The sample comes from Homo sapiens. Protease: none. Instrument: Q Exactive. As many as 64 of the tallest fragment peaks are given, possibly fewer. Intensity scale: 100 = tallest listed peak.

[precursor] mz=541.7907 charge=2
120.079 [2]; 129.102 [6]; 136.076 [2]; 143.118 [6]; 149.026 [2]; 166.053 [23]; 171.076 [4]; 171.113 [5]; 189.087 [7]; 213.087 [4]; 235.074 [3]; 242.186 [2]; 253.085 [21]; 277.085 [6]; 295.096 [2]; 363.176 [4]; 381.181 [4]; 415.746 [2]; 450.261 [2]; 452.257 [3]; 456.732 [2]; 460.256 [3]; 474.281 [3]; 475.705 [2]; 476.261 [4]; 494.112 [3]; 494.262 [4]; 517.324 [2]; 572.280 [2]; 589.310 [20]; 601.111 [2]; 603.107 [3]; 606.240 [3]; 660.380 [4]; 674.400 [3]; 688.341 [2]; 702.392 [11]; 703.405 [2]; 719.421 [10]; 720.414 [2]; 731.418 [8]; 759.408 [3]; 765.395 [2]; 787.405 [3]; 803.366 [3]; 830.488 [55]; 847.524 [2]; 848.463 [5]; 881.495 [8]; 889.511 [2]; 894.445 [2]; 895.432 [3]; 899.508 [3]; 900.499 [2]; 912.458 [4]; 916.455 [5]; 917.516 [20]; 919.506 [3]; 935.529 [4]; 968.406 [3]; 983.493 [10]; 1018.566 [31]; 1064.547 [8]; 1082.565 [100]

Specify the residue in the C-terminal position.
Residue: methionine (M).

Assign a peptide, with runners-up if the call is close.
VAFRDLKSM[Oxidation]
Match probability: 0.99
Alternative assignments: none close

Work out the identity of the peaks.
immonium F at 120.079 | a2+ at 143.118 | y1+ at 166.053 | b2+ at 171.113 | y2-CH4SO+ at 189.087 | y2-H2O+ at 235.074 | int(LK) at 242.186 | y2+ at 253.085 | y3-H2O+ at 363.176 | y3+ at 381.181 | b7++ at 415.746 | b8-H2O++ at 450.261 | y7++ at 456.732 | b4+ at 474.281 | y4-H2O+ at 476.261 | y4+ at 494.262 | b5-NH3+ at 572.280 | b5+ at 589.310 | a6+ at 674.400 | b6+ at 702.392 | y6+ at 765.395 | b7+ at 830.488 | y7-CH4SO+ at 848.463 | y7-H2O+ at 894.445 | y7-NH3+ at 895.432 | b8-H2O+ at 899.508 | b8-NH3+ at 900.499 | y7+ at 912.458 | b8+ at 917.516 | y8+ at 983.493 | precursor+ at 1082.565

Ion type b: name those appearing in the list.
b2, b4, b5, b6, b7 and b8.

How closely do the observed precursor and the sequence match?
theoretical_mz=541.7868; error=+7.2 ppm.

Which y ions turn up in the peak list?
y1, y2, y3, y4, y6, y7 and y8.

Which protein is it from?
Pyridine nucleotide-disulfide oxidoreductase domain-containing protein 2 (PYROXD2, Q8N2H3), residues 573 to 581.